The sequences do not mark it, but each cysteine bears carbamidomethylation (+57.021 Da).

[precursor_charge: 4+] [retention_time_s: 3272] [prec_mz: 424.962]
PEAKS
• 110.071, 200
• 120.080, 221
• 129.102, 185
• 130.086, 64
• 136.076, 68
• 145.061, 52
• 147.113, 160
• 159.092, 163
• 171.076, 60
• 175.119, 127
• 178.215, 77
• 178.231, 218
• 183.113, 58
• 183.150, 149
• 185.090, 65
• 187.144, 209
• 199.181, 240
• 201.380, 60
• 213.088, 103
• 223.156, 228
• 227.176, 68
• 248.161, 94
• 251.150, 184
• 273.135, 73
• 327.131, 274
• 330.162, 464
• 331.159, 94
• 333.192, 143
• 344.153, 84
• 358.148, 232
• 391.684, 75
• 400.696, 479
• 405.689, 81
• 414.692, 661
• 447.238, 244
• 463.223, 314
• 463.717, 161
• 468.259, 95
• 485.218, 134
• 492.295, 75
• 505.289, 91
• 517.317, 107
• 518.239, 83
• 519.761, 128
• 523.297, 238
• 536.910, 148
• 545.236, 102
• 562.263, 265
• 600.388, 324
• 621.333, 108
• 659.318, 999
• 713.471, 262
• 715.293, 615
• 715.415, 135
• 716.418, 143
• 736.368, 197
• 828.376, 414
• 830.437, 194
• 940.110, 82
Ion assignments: y1 +K (147.113); y2 +W (333.192); y3 +N (447.238); y4 +D (562.263); y5 +P (659.318); y5²⁺ (330.162); b4 (327.131); b7 +NHH (715.293); b7²⁺ (358.148); b8 +L (828.376); b8²⁺ (414.692); b9²⁺ +P (463.223); b10²⁺ +L (519.761); y1-H2O (129.102); y1-NH3 (130.086); y4-NH3 (545.236); b8-H2O²⁺ (405.689); a2 (145.061); PD internal (213.088); HL-CO internal (223.156); HL internal (251.150); imm. H (110.071); imm. W (159.092)
Rank 1: N[Deamidated]GGPNHHLPLPDNWK
Estimated probability: 80%
Lower-ranked matches: NGGPN[Deamidated]HHLPLPDNWK, probability 10%
The site of the modification is ambiguous.

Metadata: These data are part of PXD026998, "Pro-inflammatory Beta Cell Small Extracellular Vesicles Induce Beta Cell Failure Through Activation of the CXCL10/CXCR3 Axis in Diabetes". The analysed material came from Mus musculus. Conditions of this sample: strain: MIN6; material: small extracellular vesicles from beta cells. The protein sample was treated with trypsin for digestion. The fragmentation method was HCD, and the measurements were made on Orbitrap Fusion Lumos.